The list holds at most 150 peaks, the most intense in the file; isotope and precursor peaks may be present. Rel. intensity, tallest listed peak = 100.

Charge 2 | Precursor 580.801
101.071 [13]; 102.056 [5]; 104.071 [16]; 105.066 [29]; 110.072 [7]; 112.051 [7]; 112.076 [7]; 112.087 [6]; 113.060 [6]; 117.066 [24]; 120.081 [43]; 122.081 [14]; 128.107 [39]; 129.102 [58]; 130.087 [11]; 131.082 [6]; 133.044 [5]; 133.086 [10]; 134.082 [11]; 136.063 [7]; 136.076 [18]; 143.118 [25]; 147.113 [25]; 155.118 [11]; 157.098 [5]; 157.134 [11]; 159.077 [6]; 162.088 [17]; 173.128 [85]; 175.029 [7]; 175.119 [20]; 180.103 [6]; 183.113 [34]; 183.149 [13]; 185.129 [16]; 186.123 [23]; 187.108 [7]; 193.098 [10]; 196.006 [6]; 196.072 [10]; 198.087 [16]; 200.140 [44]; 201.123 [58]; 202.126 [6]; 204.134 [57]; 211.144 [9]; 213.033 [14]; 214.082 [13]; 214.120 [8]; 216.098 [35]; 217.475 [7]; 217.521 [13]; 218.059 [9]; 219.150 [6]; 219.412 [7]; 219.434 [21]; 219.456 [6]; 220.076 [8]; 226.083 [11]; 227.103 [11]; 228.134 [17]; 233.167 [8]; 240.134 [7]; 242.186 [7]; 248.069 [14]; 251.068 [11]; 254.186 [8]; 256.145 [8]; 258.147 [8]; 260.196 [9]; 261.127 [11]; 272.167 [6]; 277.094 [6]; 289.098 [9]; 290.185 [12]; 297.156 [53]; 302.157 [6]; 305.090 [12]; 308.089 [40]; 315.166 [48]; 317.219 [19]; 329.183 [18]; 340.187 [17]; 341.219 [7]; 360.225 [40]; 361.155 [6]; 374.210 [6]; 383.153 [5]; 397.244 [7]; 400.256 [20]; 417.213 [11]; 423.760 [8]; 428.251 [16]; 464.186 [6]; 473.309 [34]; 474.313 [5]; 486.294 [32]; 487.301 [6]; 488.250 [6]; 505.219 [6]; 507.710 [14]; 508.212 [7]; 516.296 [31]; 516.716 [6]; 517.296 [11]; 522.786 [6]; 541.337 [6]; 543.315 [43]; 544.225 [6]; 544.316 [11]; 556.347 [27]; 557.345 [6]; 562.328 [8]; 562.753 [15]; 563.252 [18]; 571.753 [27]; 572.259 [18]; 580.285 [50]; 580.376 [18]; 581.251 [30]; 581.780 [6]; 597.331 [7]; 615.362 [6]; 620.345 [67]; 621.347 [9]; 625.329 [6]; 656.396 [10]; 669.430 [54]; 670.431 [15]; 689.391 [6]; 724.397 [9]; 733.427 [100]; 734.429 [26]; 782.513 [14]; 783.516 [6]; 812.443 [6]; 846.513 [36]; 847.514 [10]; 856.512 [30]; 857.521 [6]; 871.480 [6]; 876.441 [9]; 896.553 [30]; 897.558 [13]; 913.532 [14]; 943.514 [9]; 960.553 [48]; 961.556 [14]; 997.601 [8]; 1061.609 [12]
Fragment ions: 147.113 y1; 260.196 y2; 543.315 y4; 656.396 y5; 856.512 y7; 913.532 y8; 248.069 b2; 305.090 b3; 129.102 y1-H2O; 130.087 y1-NH3; 242.186 y2-H2O; 428.251 y3-H2O; 220.076 a2; 277.094 a3; 133.044 C(cam) immonium; 544.316 y4 13C; 857.521 y7 13C
Leading candidate: SC(+57.02)GSLLPE(+57.02)LK
Confidence: 40%
Neutral mass: 1159.587 Da

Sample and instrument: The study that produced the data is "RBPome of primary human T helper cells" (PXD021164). Sample species: Homo sapiens. Sample conditions: material: CD4+ T helper cells (TH0 culture); treatment: UV crosslinking; extract: oligo-dT RNA interactome capture eluate, RNase treated. Proteins were digested with trypsin. Acquisition details: instrument Q Exactive HF, fragmentation HCD.